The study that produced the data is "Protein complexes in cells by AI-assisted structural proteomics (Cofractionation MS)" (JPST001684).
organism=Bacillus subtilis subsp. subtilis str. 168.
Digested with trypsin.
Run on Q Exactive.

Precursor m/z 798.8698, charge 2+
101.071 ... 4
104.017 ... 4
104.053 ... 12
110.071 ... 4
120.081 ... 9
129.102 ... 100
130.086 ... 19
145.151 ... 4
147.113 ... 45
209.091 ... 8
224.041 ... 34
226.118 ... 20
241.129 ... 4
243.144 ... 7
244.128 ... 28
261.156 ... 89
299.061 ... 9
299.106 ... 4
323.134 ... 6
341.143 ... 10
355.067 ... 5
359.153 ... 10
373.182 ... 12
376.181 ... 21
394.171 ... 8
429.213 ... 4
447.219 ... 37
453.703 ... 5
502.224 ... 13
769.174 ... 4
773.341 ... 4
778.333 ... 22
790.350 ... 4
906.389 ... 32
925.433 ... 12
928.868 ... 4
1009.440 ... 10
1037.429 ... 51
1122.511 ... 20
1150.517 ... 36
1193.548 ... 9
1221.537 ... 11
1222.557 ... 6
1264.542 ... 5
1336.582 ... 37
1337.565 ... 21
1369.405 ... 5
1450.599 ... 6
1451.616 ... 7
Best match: TRDEFEQMIADNK (near certain, 99%)
Mods: none | Calculated mass: 1595.7250 Da | Error: +0.0 ppm | Explained intensity: 74% | Protein: Guanylate kinase (gmk, O34328) | Location: 58-70 | Species: Bacillus subtilis
Fragment annotation: 129.102 -> y1-H2O; 261.156 -> y2; 1037.429 -> b8; 147.113 -> y1; 1336.582 -> b11; 447.219 -> y4; 1150.517 -> b9; 906.389 -> b7; 244.128 -> y2-NH3; 778.333 -> b6; 376.181 -> y3; 130.086 -> y1-NH3; 502.224 -> b4; 104.053 -> imm M; 373.182 -> b3; 1221.537 -> b10; 359.153 -> y3-NH3; 1009.440 -> a8; 120.081 -> imm F; 243.144 -> y2-H2O; 453.703 -> b7 2+; 241.129 -> b2-NH3; 790.350 -> parent-NH3 2+; 429.213 -> y4-H2O; 101.071 -> imm Q